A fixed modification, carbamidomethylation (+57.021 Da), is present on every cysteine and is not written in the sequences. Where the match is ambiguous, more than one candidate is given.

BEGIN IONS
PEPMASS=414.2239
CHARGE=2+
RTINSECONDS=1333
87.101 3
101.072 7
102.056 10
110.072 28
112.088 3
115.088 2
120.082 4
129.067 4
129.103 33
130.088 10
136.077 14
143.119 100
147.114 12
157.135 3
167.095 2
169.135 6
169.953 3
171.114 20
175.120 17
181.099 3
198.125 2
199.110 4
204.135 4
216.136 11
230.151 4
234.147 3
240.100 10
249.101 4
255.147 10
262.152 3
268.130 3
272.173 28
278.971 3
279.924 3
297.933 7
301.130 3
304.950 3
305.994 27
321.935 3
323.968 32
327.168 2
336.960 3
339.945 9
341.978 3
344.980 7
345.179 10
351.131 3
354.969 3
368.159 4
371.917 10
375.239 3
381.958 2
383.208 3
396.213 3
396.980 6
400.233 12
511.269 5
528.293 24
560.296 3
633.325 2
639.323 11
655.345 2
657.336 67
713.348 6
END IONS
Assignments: immonium Q (101.072), immonium E (102.056), immonium R-NH3 (112.088), a2 (143.119), b2 (171.114), y1 (175.120), y2-NH3 (255.147), y2 (272.173), y3-NH3 (383.208), y3 (400.233), y4-NH3 (511.269), y4 (528.293), y5-H2O (639.323), y5 (657.336)
Proposed peptide: GIEQQPR - 99%
Molecular formula: C34H58N12O12
Calculated monoisotopic mass: 826.4297 Da
Mass error: +4.3 ppm
Share of listed intensity explained: 48%
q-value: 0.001
Measured neutral mass: 826.433 Da
Stretches of unproven order: G1-I2

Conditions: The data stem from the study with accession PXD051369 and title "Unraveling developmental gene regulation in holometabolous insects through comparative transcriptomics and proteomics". Organism: Bombyx mori. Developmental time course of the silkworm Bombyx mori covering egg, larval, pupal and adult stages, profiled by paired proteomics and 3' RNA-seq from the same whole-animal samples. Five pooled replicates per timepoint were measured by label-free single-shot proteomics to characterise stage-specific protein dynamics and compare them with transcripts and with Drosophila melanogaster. Experimental condition: material: whole animal; time: egg, freshly laid (white); stage: egg. The proteins underwent trypsin digestion. MS instrument: Orbitrap Exploris 480 | fragmentation: HCD.